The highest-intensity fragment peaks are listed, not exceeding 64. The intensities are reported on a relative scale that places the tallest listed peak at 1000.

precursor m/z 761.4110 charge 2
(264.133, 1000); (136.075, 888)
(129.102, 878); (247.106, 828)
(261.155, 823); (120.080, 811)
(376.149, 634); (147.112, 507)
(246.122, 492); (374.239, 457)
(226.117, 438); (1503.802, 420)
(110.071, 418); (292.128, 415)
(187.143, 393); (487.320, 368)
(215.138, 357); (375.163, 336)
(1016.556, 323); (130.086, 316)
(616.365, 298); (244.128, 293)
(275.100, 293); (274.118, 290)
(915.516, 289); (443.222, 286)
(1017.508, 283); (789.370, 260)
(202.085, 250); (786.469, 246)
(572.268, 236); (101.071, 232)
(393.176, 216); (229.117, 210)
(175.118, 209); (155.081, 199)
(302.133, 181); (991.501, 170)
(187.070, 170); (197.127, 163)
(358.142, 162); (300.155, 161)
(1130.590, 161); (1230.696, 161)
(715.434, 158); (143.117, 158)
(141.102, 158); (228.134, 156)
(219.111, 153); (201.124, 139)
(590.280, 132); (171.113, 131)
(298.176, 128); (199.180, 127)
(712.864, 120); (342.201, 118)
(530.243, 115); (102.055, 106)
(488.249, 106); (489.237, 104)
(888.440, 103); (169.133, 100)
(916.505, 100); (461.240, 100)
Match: QYTLTEAVEILNK
Match probability: 99%
Elemental formula: C68H112N16O23 | Calculated mass: 1520.8086 Da | Matched intensity: 65% | Backbone bonds with an ion: 11 of 12 | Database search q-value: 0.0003 | Neutral mass: 1520.807 Da
Fragment assignments:
- a1, 101.07
- E immonium, 102.06
- y1-H2O, 129.10
- y1-NH3, 130.09
- Y immonium, 136.08
- internal-AV-CO, 143.12
- y1, 147.11
- internal-AV, 171.11
- internal-TL-CO, 187.14
- internal-TL-H2O, 197.13
- internal-VE-CO, 201.12
- internal-TL, 215.14
- internal-LN, 228.13
- internal-VE, 229.12
- y2-NH3, 244.13
- y2, 261.16
- a2, 264.13
- b2-H2O, 274.12
- b2-NH3, 275.10
- b2, 292.13
- internal-EAV, 300.16
- internal-TEA, 302.13
- internal-VEI, 342.20
- y3, 374.24
- b3-H2O, 375.16
- b3-NH3, 376.15
- b3, 393.18
- y4, 487.32
- b4-H2O, 488.25
- b4-NH3, 489.24
- b5-NH3, 590.28
- y5, 616.37
- y6, 715.43
- y7, 786.47
- b7-H2O, 789.37
- b8-H2O, 888.44
- y8, 915.52
- y9, 1016.56
- y11, 1230.70

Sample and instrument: Enzyme: trypsin. The mass spectrometer was Q Exactive. The peak lists were processed by MaxQuant, which moves fragments of known charge to their 1+ m/z.